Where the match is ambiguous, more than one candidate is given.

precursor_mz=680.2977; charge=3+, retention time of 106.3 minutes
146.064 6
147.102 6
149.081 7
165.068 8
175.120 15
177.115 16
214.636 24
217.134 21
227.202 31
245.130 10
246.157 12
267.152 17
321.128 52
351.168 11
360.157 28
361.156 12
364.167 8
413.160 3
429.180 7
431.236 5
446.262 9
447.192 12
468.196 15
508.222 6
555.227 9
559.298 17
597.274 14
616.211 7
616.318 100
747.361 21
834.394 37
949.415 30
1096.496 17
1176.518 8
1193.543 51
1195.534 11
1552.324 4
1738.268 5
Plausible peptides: {"[+42.0106]-MFFSSGFPFDSMGGQQAR": "99%"}
Modifications: acetylation on the N-terminus
Calculated monoisotopic mass: 2037.8713 Da
Precursor mass error: -0.0 ppm
Bonds covered: 12 of 17
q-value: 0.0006
Species: Plasmodium falciparum
Observed mass: 2037.871 Da
Residues the ladder does not order: M1-F2, S5-F7, G14-Q16
Marked peaks: {"616.32": "y6", "321.13": "b2", "1193.54": "y11", "834.39": "y8", "949.42": "y9", "360.16": "PFD internal", "747.36": "y7", "217.13": "FP-CO internal", "1096.50": "y10", "559.30": "y5", "175.12": "y1", "468.20": "b3", "597.27": "y11++", "246.16": "y2", "447.19": "PFDS internal", "245.13": "FP internal", "555.23": "b4", "1176.52": "y11-NH3", "146.06": "a1"}

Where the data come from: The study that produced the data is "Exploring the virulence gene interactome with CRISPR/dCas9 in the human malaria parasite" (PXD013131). The analysed material came from Plasmodium falciparum 3D7. Digestion was done with trypsin. Instrument: Q Exactive HF-X, HCD.